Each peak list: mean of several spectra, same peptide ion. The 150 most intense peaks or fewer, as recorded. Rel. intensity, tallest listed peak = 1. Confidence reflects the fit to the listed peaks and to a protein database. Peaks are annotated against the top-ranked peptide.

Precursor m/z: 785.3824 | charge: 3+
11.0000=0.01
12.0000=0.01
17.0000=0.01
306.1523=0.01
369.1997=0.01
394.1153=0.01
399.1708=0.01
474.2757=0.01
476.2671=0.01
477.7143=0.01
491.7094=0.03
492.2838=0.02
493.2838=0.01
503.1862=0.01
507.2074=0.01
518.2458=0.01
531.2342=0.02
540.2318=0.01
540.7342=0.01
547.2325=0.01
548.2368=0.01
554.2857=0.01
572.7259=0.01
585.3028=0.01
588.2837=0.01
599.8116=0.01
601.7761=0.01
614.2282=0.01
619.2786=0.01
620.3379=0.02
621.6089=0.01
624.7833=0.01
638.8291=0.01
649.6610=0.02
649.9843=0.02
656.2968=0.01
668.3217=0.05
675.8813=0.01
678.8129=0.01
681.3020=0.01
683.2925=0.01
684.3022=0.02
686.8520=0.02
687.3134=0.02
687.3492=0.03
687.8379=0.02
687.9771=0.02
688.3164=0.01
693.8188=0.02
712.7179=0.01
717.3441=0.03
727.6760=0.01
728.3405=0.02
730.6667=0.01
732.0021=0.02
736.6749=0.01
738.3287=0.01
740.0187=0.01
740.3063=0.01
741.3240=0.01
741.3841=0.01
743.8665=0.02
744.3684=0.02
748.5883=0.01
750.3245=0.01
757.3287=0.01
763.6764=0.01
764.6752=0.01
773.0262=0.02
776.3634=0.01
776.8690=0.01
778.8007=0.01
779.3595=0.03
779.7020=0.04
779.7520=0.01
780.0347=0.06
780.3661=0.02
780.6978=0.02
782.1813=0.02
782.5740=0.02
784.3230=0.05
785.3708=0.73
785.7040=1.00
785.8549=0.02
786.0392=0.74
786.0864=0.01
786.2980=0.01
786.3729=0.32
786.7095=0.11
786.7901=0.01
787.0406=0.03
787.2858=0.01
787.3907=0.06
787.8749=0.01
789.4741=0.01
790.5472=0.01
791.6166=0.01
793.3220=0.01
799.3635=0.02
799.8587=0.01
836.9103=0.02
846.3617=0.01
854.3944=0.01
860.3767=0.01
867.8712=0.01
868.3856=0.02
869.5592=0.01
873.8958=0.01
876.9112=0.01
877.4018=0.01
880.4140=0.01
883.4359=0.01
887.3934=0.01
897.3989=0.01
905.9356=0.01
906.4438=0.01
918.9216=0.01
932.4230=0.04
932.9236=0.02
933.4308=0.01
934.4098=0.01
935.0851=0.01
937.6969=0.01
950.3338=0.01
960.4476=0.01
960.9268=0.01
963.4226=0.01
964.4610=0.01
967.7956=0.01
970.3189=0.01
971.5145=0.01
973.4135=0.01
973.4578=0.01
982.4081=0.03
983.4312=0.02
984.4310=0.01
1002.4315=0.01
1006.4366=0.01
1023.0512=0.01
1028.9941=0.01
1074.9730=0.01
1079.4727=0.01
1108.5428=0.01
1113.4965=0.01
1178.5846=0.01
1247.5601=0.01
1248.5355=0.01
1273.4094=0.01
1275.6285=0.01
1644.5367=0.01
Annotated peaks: 306.1523: int(PAH), 399.1708: int(GFGH), 474.2757: y4-H2O, 491.7094: b9++, 492.2838: y4, 493.2838: y4 iso1, 531.2342: b10-H2O++, 540.2318: b10++, 554.2857: y10++, 620.3379: y5, 668.3217: y19+++, 683.2925: b6, 684.3022: b13-NH3++, 686.8520: y13++, 687.3492: y13++ iso1, 717.3441: y20+++, 740.3063: b7, 741.3240: b15-NH3++, 743.8665: y14++, 744.3684: y14++ iso1, 779.3595: precursor-H2O+++, 779.7020: precursor-H2O+++ iso1, 780.0347: precursor-H2O+++ iso2, 780.3661: precursor-H2O+++ iso3, 785.3708: precursor+++, 785.7040: precursor+++ iso1, 786.0392: precursor+++ iso2, 786.3729: precursor+++ iso3, 799.3635: b16++, 799.8587: b16++ iso1, 867.8712: b17++, 868.3856: b8, 964.4610: y18-H2O++, 973.4578: y18++, 982.4081: b9, 1079.4727: b10, 1178.5846: y11, 1247.5601: b12, 1275.6285: y12
Possible sequences: {"FGFGHHGQNPPAHGGVHQPTFK": "very likely"}
Modifications: none; Elemental formula: C108H148N34O27; Share of listed intensity explained: 72%

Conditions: Origin (species): Zea mays. Tandem mass spectra were obtained by CID.